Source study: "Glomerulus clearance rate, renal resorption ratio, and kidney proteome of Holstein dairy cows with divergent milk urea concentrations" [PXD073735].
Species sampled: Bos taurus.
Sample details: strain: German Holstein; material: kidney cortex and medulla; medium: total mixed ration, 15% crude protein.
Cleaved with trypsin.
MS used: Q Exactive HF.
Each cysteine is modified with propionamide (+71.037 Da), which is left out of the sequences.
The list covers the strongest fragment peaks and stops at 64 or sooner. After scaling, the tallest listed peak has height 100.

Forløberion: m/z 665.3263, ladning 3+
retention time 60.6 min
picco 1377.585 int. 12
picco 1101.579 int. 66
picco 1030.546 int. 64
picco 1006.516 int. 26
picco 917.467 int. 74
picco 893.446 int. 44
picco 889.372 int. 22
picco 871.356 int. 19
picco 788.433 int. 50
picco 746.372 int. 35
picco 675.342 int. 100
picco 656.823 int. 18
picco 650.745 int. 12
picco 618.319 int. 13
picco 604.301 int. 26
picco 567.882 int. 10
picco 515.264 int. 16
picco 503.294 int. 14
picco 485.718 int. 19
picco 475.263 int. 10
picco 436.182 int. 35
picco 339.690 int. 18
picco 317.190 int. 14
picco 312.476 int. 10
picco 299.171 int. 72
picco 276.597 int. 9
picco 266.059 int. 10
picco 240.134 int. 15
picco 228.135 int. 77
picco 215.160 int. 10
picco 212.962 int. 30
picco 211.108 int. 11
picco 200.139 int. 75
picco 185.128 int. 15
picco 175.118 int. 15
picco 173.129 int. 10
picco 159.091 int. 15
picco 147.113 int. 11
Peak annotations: {"175.118": "y1+", "503.294": "y4+", "618.319": "y5+", "675.342": "y6+", "746.372": "y7+", "871.356": "b9-H2O+", "889.372": "b9+", "893.446": "y8+", "1006.516": "y9+"}
Best hit: M[+15.9949]QEAPGSATVIFAGDTNLR, highly likely, 90%
Modifications: oxidation on M1 | Precursor error: -0.2 ppm | Share of listed intensity explained: 26% | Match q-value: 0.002 | Protein: Tyrosyl-DNA phosphodiesterase 2 (TDP2, A7YWI9) | Position in protein: 250-268 | Taxon: Bos taurus | Measured neutral mass: 1992.957 Da
Looks chimeric with: NLALELAESNVR [z=2] - b2+ 228.135, b3+ 299.171, y4+ 475.263, y5+ 604.301, y8+ 917.467, y9+ 1030.546